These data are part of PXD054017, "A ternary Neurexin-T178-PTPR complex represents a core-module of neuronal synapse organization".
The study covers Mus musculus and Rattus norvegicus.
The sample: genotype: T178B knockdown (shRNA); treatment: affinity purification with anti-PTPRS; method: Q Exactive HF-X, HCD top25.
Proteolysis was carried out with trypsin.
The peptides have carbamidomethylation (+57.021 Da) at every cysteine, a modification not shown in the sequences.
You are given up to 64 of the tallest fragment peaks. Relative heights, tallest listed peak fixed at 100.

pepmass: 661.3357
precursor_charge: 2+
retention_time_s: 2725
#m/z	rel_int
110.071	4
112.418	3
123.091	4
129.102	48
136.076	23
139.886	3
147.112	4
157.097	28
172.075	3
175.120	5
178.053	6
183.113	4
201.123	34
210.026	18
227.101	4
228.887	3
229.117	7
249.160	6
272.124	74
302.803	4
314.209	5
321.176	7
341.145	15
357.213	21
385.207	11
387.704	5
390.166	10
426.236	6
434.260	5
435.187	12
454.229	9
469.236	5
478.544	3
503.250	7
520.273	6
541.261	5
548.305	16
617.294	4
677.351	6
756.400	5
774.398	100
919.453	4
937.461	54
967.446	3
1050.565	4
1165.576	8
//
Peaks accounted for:
147.11 → y1 +K
321.18 → y3 +SS
434.26 → y4 +L
548.31 → y5 +N
677.35 → y6 +E
774.40 → y7 +P
387.70 → y7(2+)
937.46 → y8 +Y
469.24 → y8(2+)
1165.58 → y10 +DI
157.10 → b2 +GV
272.12 → b3 +D
385.21 → b4 +I
756.40 → y7-H2O
919.45 → y8-H2O
129.10 → a2
357.21 → a4
183.11 → int(LS-H2O)
201.12 → int(LS)
227.10 → int(PE)
229.12 → int(DI)
341.15 → int(PEN)
390.17 → int(YPE)
454.23 → int(PENL)
503.25 → int(IYPE)
541.26 → int(PENLS)
136.08 → imm. Y
Best candidate: GVDIYPENLSSK
Probability correct: 99%
Modifications: none
Elemental formula: C58H92N14O21
Calculated monoisotopic mass: 1320.6561 Da
Mass error: +0.5 ppm
Intensity explained: 84%
Cleavages seen: 9 of 11
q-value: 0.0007
Residues the ladder does not order: G1-V2